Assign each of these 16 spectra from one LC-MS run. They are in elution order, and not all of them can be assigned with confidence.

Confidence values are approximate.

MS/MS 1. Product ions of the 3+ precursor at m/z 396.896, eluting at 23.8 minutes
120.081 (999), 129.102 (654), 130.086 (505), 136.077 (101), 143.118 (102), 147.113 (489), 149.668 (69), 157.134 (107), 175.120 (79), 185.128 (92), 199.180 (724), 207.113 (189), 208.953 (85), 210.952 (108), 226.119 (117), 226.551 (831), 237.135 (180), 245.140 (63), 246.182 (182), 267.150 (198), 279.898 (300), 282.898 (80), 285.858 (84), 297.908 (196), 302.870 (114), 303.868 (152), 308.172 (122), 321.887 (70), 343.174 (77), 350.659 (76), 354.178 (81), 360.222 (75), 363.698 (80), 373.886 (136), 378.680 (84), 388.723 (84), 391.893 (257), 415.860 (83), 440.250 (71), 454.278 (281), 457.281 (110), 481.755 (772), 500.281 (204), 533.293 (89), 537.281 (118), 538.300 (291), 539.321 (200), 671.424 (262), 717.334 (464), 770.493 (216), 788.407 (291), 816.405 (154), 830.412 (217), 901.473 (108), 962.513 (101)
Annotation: 481.755: y8++, 199.180: a2, 129.102: y1-H2O, 130.086: y1-NH3, 147.113: y1, 538.300: y9++, 246.182: y2, 457.281: y4, 962.513: y8, 136.077: imm Y, 388.723: y6++, 343.174: int. GER, 360.222: y3, 440.250: y4-NH3
Call: LIGERYPNVK, probability 0.99

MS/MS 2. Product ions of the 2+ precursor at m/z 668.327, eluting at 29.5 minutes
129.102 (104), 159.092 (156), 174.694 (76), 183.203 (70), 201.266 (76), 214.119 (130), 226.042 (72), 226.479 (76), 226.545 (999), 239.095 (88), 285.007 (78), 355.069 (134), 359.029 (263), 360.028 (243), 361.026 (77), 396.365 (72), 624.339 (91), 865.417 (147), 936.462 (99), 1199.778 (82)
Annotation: 159.092: imm W, 865.417: y7, 214.119: b2, 129.102: y1-H2O, 936.462: y8
Call: VNWAYQGQQNK, probability 0.90

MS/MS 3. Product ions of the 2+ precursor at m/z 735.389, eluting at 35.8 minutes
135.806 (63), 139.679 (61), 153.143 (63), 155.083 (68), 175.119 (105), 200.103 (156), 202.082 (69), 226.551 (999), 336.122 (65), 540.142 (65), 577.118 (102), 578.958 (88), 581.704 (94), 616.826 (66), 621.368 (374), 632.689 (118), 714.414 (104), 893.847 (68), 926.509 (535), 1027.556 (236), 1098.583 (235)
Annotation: 926.509: y8, 1027.556: y9, 1098.583: y10, 175.119: y1, 714.414: y6, 155.083: b2-H2O
Call: ATAQATPDQLAINR, probability 0.90

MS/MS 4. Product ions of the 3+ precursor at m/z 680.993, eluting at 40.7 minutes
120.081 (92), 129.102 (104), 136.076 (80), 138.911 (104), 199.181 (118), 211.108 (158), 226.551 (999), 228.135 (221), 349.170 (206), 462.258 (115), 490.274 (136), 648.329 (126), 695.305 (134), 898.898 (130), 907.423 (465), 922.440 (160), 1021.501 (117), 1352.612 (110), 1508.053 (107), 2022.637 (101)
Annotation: 907.423: y15++, 228.135: b2, 349.170: y3, 922.440: b8, 211.108: b2-NH3, 898.898: y15-NH3++, 648.329: y5, 1021.501: b9, 462.258: y4, 129.102: y1-H2O
Call: VQPRPNDDVNEEWISDK, probability 0.90

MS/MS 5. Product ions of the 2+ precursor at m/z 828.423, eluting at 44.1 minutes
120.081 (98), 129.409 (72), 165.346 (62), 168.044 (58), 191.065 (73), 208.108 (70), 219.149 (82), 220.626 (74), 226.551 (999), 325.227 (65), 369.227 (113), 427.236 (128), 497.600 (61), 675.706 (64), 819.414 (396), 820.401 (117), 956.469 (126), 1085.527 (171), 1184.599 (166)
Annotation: 819.414: parent-H2O++, 1085.527: b11, 1184.599: y12, 956.469: y10, 369.227: y3, 120.081: imm F, 208.108: b2-H2O
Call: QPFVVESSGGPTTPPR, probability 0.90

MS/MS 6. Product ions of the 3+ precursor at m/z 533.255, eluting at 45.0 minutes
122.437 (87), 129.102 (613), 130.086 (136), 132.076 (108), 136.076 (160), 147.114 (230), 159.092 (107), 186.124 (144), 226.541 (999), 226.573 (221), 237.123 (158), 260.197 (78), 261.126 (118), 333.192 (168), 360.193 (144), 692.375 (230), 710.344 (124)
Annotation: 129.102: y1-H2O, 692.375: y5, 147.114: y1, 333.192: y2, 136.076: imm Y, 360.193: int. PYV, 130.086: y1-NH3, 159.092: imm W
Call: NC(+57.02)DKQM(+15.99)LPYVWK, probability 0.90

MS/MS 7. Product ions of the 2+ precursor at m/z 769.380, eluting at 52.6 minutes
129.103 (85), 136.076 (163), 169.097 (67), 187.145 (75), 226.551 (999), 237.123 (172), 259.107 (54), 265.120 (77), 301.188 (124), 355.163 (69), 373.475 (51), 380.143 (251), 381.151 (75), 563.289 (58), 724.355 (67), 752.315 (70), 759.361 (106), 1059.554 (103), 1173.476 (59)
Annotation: 380.143: b3, 237.123: a2, 136.076: imm Y, 301.188: y3, 1059.554: y10, 129.103: y1-H2O, 265.120: b2, 355.163: int. PEQ
Call: TYDVPEQYGLAPGK, probability 0.90

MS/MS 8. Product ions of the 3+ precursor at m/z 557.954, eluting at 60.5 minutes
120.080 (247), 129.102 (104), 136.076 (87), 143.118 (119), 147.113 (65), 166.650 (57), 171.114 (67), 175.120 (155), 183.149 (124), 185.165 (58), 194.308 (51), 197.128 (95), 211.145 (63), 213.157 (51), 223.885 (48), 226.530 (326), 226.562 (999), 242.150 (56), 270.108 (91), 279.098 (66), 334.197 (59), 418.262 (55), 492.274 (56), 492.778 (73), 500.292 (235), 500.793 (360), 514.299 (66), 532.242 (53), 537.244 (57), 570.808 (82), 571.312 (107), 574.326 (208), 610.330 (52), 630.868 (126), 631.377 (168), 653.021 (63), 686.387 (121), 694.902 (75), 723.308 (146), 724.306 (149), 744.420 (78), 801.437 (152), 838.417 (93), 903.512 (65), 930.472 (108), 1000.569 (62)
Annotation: 175.120: y1, 801.437: y7, 930.472: y8, 571.312: y10++ isotope, 270.108: b3, 136.076: imm Y, 570.808: y10++, 744.420: y6, 532.242: b5
Call: GPDYVPLEGGYLVHR, probability 0.90

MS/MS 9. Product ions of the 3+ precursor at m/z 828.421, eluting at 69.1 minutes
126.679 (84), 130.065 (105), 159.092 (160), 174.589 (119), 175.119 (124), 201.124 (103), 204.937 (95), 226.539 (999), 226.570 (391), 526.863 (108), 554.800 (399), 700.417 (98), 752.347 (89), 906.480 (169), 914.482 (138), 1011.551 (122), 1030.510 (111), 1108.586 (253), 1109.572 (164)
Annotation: 554.800: y10++, 1108.586: y10, 906.480: b8, 159.092: imm W, 914.482: y8, 175.119: y1, 1011.551: y9
Call: IIQPHTSEPGWEPPNTPALWGR, probability 0.60

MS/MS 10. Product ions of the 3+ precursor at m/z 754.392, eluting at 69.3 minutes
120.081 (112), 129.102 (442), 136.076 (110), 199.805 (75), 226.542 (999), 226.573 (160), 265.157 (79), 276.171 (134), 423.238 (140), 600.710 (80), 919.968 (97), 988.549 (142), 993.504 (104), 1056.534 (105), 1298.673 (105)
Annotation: 423.238: b3, 276.171: b2, 120.081: imm F, 136.076: imm Y, 1298.673: y10, 993.504: y16++, 919.968: y15++
Call: FKFPENSLELYAEKVQYR, probability 0.60

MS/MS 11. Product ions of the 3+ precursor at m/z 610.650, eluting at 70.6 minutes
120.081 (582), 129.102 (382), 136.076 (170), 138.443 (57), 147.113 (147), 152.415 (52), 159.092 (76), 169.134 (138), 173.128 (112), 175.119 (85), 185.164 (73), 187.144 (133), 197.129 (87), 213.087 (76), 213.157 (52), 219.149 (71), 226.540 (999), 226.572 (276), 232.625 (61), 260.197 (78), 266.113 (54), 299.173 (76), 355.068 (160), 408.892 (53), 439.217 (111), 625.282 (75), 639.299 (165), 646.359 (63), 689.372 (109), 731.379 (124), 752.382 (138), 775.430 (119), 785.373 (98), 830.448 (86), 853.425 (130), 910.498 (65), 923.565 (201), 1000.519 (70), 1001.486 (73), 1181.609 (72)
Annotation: 120.081: imm F, 129.102: y1-H2O, 136.076: imm Y, 639.299: y5, 147.113: y1, 752.382: y6, 853.425: y7, 731.379: b7, 439.217: y3, 830.448: b8, 1000.519: y8
Call: VKGMVTDVFTIAEYEK, probability 0.90

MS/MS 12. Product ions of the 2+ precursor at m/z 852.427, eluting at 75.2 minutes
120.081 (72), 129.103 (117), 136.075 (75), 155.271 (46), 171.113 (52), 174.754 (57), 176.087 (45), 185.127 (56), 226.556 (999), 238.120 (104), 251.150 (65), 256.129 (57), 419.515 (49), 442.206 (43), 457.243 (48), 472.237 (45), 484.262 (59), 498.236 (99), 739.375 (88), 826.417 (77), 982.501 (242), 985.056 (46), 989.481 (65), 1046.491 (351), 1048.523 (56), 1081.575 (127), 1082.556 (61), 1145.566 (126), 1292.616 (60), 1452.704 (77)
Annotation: 1046.491: y9, 982.501: y9-CH4SO, 1145.566: y10, 129.103: a2, 238.120: int. GPT-H2O, 498.236: y4, 739.375: y6, 826.417: y7, 136.075: imm Y, 120.081: imm F, 989.481: y8, 1292.616: y11, 256.129: int. GPT
Call: GVGPTFVGYSLQGM(+15.99)FK, probability 0.90

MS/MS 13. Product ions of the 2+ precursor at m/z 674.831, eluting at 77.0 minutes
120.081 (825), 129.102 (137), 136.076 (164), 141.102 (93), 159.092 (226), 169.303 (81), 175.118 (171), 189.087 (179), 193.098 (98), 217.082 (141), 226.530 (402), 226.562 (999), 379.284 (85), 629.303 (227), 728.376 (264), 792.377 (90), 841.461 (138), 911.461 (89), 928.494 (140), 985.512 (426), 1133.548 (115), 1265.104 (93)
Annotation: 120.081: imm F, 985.512: y8, 728.376: y5, 629.303: y4, 189.087: a2, 175.118: y1, 136.076: imm Y, 217.082: b2, 928.494: y7, 841.461: y6, 911.461: y7-NH3
Call: DTFGSLVQYYR, probability 0.99

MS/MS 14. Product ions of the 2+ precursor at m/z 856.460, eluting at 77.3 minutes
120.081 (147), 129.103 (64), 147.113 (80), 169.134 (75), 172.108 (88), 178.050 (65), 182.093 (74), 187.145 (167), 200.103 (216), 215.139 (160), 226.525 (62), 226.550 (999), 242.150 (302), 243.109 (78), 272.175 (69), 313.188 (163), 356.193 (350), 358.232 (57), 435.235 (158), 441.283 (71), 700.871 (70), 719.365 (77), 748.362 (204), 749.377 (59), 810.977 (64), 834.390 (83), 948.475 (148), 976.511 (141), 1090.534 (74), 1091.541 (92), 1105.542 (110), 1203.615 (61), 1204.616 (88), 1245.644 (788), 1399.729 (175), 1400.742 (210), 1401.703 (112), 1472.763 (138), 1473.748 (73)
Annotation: 200.103: b2, 1400.742: y13 isotope, 1399.729: y13, 313.188: b3, 1091.541: y10 isotope, 1204.616: y11 isotope, 172.108: a2, 147.113: y1, 1090.534: y10, 182.093: b2-H2O, 129.103: y1-H2O, 1203.615: y11
Call: QAIPVIGDVSDEELVK, probability 0.90

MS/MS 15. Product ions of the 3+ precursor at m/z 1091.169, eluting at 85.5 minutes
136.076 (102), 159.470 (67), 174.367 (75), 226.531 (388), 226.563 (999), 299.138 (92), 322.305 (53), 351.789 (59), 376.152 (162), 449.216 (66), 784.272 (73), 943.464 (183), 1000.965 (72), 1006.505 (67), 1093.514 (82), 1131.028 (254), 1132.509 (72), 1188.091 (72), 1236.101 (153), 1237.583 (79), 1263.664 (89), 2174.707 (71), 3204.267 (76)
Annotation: 1131.028: y20++, 943.464: y17++, 376.152: int. PYD, 1236.101: y22++, 136.076: imm Y, 299.138: a2, 1093.514: y10, 784.272: b7-NH3, 1000.965: y18++, 1006.505: y9, 449.216: y4
Call: YYTDSGNPLPYDPWTTHGISVSELEAC(+57.02)AK, probability 0.90

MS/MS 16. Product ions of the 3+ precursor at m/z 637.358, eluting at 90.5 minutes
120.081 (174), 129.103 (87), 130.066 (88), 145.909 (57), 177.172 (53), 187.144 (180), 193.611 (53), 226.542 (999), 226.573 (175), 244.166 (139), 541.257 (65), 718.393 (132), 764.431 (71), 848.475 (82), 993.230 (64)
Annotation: 187.144: a2, 120.081: imm F, 244.166: y2, 718.393: y8, 129.103: y1-H2O, 848.475: y17++, 764.431: b7
Call: TLVVDHVIMALGFGGGVPK, probability 0.60

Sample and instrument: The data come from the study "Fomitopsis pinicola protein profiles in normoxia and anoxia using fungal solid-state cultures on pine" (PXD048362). Sample origin: Fomitopsis pinicola. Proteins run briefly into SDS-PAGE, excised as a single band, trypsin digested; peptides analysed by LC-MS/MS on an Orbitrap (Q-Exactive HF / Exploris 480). Proteolysis was carried out with trypsin. These spectra were measured on Orbitrap Exploris 480.